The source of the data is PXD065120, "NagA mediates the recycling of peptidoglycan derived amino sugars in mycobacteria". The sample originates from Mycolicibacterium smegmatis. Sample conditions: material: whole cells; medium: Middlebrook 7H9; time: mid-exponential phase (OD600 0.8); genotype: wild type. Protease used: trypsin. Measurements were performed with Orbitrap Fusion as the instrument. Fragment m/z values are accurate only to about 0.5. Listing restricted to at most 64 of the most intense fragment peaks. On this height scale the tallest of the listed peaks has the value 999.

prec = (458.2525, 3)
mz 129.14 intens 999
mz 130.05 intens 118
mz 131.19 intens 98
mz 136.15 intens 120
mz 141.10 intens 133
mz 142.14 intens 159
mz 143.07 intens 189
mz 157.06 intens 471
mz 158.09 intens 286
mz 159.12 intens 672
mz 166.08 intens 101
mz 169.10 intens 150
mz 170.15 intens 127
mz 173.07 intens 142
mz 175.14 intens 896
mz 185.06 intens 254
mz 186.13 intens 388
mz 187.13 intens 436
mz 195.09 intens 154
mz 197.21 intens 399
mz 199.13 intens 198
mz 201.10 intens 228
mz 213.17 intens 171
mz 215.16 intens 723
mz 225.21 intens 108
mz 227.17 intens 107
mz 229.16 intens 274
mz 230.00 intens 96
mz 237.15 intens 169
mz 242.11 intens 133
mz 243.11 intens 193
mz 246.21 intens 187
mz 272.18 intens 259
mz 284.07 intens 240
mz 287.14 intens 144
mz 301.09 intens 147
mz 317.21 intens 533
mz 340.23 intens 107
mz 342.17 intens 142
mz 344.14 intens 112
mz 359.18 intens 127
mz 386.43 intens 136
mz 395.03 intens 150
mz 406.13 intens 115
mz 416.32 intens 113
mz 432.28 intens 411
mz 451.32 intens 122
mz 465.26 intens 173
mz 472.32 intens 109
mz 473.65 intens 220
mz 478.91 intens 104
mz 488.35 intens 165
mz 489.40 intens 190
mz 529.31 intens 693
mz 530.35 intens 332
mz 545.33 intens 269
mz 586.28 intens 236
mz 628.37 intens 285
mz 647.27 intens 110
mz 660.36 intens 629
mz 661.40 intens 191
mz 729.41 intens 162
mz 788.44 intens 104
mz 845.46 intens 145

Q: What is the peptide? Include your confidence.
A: ELALTGKDIDAAR
How sure: almost certain, 99%
Competing matches: n/a

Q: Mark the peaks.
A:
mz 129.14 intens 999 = unknown
mz 130.05 intens 118 = unknown
mz 131.19 intens 98 = unknown
mz 136.15 intens 120 = unknown
mz 141.10 intens 133 = unknown
mz 142.14 intens 159 = unknown
mz 143.07 intens 189 = unknown
mz 157.06 intens 471 = y1-H2O
mz 158.09 intens 286 = unknown
mz 159.12 intens 672 = y3++
mz 166.08 intens 101 = unknown
mz 169.10 intens 150 = unknown
mz 170.15 intens 127 = unknown
mz 173.07 intens 142 = unknown
mz 175.14 intens 896 = y1
mz 185.06 intens 254 = unknown
mz 186.13 intens 388 = unknown
mz 187.13 intens 436 = unknown
mz 195.09 intens 154 = unknown
mz 197.21 intens 399 = unknown
mz 199.13 intens 198 = unknown
mz 201.10 intens 228 = unknown
mz 213.17 intens 171 = unknown
mz 215.16 intens 723 = a2
mz 225.21 intens 108 = unknown
mz 227.17 intens 107 = unknown
mz 229.16 intens 274 = y2-NH3
mz 230.00 intens 96 = unknown
mz 237.15 intens 169 = unknown
mz 242.11 intens 133 = unknown
mz 243.11 intens 193 = b2
mz 246.21 intens 187 = y2
mz 272.18 intens 259 = unknown
mz 284.07 intens 240 = unknown
mz 287.14 intens 144 = unknown
mz 301.09 intens 147 = unknown
mz 317.21 intens 533 = y3
mz 340.23 intens 107 = unknown
mz 342.17 intens 142 = unknown
mz 344.14 intens 112 = unknown
mz 359.18 intens 127 = unknown
mz 386.43 intens 136 = unknown
mz 395.03 intens 150 = y7++
mz 406.13 intens 115 = unknown
mz 416.32 intens 113 = unknown
mz 432.28 intens 411 = y4
mz 451.32 intens 122 = unknown
mz 465.26 intens 173 = unknown
mz 472.32 intens 109 = unknown
mz 473.65 intens 220 = unknown
mz 478.91 intens 104 = unknown
mz 488.35 intens 165 = unknown
mz 489.40 intens 190 = unknown
mz 529.31 intens 693 = unknown
mz 530.35 intens 332 = unknown
mz 545.33 intens 269 = y5
mz 586.28 intens 236 = unknown
mz 628.37 intens 285 = unknown
mz 647.27 intens 110 = unknown
mz 660.36 intens 629 = y6
mz 661.40 intens 191 = y6 isotope
mz 729.41 intens 162 = unknown
mz 788.44 intens 104 = y7
mz 845.46 intens 145 = y8